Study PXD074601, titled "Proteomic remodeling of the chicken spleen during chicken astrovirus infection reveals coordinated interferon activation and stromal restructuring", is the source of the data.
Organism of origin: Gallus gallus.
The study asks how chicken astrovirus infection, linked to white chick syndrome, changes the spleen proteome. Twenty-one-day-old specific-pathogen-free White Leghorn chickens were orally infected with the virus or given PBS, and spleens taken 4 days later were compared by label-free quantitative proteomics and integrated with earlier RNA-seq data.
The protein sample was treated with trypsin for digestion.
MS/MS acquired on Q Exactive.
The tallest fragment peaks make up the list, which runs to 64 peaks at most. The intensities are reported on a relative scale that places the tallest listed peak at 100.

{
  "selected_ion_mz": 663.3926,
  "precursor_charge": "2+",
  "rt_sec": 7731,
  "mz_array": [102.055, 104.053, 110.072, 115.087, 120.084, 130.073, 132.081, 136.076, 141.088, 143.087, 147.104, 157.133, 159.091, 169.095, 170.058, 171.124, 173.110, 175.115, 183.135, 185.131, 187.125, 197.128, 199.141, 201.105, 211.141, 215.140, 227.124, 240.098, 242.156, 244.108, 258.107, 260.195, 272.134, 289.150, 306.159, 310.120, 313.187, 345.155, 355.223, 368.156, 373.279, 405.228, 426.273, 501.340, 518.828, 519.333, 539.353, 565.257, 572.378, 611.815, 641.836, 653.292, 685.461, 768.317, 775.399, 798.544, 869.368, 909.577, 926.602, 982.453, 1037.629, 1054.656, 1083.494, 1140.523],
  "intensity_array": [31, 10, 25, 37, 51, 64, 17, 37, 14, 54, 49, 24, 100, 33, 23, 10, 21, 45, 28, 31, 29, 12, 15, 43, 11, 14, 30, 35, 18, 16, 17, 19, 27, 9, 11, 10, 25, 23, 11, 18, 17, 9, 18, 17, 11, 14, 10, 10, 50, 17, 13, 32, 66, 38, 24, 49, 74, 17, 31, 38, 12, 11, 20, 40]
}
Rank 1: AAEQQILAQLLK
Match confidence: confident
Modified residues: none
Molecular formula: C59H104N16O18
Error: -0.6 ppm
Cleavages seen: 8 of 11
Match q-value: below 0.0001
Protein match: Molecule interacting with CasL protein 1 (MICAL1, Q5F3F3)
Interpreted peaks:
mz,ion
102.055,imm(E)
115.087,a2
260.195,y2
373.279,y3
501.340,y4
572.378,y5
685.461,y6
798.544,y7
909.577,y8-17
926.602,y8
1037.629,y9-17
1054.656,y9